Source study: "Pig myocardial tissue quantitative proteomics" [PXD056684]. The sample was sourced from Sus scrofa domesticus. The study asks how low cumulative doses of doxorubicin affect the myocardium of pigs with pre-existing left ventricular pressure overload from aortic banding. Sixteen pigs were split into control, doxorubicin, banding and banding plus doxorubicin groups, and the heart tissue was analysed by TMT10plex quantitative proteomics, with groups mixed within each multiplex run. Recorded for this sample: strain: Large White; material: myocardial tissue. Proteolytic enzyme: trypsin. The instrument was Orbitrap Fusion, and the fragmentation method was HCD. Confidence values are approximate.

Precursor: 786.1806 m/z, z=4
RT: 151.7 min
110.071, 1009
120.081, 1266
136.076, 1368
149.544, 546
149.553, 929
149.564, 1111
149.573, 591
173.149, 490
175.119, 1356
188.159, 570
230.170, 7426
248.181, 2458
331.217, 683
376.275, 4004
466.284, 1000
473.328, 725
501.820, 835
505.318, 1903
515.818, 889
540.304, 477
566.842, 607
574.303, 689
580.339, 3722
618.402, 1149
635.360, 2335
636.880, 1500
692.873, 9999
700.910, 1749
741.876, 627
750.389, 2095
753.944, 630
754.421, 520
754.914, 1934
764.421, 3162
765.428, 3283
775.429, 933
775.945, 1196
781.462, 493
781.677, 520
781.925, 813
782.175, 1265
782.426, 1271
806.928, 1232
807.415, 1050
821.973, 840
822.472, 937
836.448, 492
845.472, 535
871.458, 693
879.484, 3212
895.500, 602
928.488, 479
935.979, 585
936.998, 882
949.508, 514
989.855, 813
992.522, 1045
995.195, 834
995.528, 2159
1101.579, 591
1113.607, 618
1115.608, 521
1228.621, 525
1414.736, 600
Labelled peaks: 376.275 [y1+ +K[TMT6plex]], 505.318 [y2+ +E], 618.402 [y3+ +I], 781.462 [y4+ +Y], 895.500 [y5+ +N], 1113.607 [y7+ +FA], 635.360 [y8++ +R], 692.873 [y9++ +D], 750.389 [y10++ +N[Deamidated]], 806.928 [y11++ +L], 871.458 [y12++ +E], 331.217 [b1+ +[TMT6plex]-T], 574.303 [b3+ +NE], 466.284 [b4++ +K[TMT6plex]], 515.818 [b5++ +V], 580.339 [b6++ +E], 636.880 [b7++ +L], 700.910 [b8++ +Q], 765.428 [b9++ +E], 821.973 [b10++ +L], 879.484 [b11++ +N[Deamidated]], 936.998 [b12++ +D], 741.876 [y10-NH3++], 928.488 [b12-NH3++], 781.677 [precursor-H2O++++], 781.925 [precursor-NH3++++], 120.081 [F immonium], 136.076 [Y immonium], 230.170 [cleaved tag], 782.175 [precursor-NH3++++ 13C], 782.426 [precursor-NH3++++ 13C2], 822.472 [b10++ 13C]
Call: [TMT6plex]-TNEK[TMT6plex]VELQELN[Deamidated]DRFANYIEK[TMT6plex] (confidence 0.99)
Modified residues: a TMT 6/10/11-plex tag on the N-terminus, a TMT 6/10/11-plex tag on K4, deamidation on N11 and a TMT 6/10/11-plex tag on K20
Calculated monoisotopic mass: 3140.6962 Da
Mass error: -0.9 ppm
Explained intensity: 66%
Backbone bonds with an ion: 17 of 19
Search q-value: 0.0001
Order not fixed by the main ion series: N2-E3, F14-A15